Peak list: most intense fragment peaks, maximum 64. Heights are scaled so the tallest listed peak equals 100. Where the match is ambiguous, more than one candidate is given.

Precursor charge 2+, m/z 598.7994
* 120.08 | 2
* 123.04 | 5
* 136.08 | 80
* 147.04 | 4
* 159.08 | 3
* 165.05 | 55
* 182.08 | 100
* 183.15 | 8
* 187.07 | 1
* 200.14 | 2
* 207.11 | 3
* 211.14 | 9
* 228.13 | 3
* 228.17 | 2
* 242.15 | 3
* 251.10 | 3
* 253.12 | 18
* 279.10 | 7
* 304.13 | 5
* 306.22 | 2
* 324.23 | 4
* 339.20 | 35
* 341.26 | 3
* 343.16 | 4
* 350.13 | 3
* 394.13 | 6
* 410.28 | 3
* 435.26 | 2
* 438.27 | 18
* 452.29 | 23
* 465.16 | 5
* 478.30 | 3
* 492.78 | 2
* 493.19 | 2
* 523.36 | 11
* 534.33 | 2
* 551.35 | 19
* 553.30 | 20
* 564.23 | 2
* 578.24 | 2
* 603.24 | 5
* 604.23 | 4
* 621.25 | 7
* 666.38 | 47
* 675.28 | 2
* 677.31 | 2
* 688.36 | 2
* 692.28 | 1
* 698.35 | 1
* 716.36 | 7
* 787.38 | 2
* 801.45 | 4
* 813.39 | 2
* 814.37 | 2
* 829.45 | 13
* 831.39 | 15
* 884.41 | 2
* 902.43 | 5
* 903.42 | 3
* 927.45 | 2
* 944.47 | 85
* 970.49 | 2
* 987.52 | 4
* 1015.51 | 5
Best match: LPIQVDYDAY, 99%
Mods: none; Molecular formula: C56H81N11O18; Monoisotopic mass: 1195.5761 Da; Intensity explained: 79%; Backbone bonds with an ion: 8 of 9; Protein: GATOR1 complex protein DEPDC5 (DEPDC5, O75140); Location: 453-462; Organism: Homo sapiens; Observed mass: 1195.584 Da; Residues the ladder does not order: L1-P2
Peak assignments: y1 182.08, y2 253.12, b2 211.14, b3 324.23, b4 452.29, b5 551.35, b6 666.38, b7 829.45, b8 944.47, b9 1015.51, y3-H2O 350.13, b3-H2O 306.22, b4-NH3 435.26, b5-NH3 534.33, b8-NH3 927.45, a2 183.15, a5 523.36, a7 801.45, a9 987.52, int. DA-CO 159.08, int. DA 187.07, int. QV-CO 200.14, int. QV 228.13, int. IQ 242.15, int. DY-CO 251.10, int. DY 279.10, int. PIQ 339.20, int. QVD 343.16, int. DYD 394.13, int. PIQV 438.27, int. DYDA 465.16, int. VDYD 493.19, int. PIQVD 553.30, int. PIQVDY 716.36, Imm-Y 136.08

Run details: Taxon: Homo sapiens. Sample details: strain: C1R.B*35:01; material: B-lymphoblastoid cells; genotype: transfected with HLA-B*35:01; treatment: uninfected; extract: HLA class I peptides immunopurified with W6/32 antibody; fraction: pool 2. The samples were not digested with a protease. The instrument used was Q Exactive.